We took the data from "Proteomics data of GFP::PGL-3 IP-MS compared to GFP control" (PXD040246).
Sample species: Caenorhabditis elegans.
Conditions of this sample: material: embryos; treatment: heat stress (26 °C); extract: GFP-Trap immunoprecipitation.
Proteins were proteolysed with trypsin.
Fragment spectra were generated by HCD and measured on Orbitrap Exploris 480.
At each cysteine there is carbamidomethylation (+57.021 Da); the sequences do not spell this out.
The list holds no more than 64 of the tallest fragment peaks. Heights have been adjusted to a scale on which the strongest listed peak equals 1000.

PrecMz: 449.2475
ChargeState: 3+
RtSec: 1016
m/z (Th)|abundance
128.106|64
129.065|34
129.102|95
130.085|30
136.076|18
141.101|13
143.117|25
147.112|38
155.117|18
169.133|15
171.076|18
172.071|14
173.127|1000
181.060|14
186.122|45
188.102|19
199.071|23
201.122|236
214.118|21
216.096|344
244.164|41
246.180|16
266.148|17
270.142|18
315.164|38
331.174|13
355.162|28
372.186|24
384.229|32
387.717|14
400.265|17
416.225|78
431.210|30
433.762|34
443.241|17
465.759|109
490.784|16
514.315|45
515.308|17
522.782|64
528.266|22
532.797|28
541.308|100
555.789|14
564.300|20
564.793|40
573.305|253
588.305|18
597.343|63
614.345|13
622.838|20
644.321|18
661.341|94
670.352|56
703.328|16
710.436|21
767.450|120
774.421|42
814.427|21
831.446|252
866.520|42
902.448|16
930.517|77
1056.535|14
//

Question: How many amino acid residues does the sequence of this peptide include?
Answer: It has 12 residues.

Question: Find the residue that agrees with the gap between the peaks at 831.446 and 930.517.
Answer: Delta = 99.071; match: valine (V) (residue mass 99.068).

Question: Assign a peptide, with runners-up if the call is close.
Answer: TVTNVGLM[Oxidation]NRPK (prob. 99%)

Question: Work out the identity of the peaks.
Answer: 129.102 (y1-H2O+), 130.085 (y1-NH3+), 147.112 (y1+), 173.127 (a2+), 186.122 (int(NV-CO)), 188.102 (int(TN-CO)), 201.122 (b2+), 214.118 (int(NV)), 216.096 (int(TN)), 244.164 (y2+), 315.164 (int(VTN)), 331.174 (y5++), 372.186 (int(TNVG)), 384.229 (y7-CH4SO++), 387.717 (y6++), 400.265 (y3+), 416.225 (y7++), 433.762 (y8-CH4SO++), 443.241 (parent-H2O+++), 465.759 (y8++), 490.784 (y9-CH4SO++), 522.782 (y9++), 541.308 (y10-CH4SO++), 564.300 (y10-H2O++), 564.793 (y10-NH3++), 573.305 (y10++), 597.343 (y5-CH4SO+), 622.838 (y11++), 644.321 (y5-NH3+), 661.341 (y5+), 767.450 (y7-CH4SO+), 774.421 (y6+), 814.427 (y7-NH3+), 831.446 (y7+), 866.520 (y8-CH4SO+), 930.517 (y8+)

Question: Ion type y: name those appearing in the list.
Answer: y1, y2, y3, y5, y6, y7, y8, y9, y10 and y11.

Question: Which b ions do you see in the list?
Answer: b2.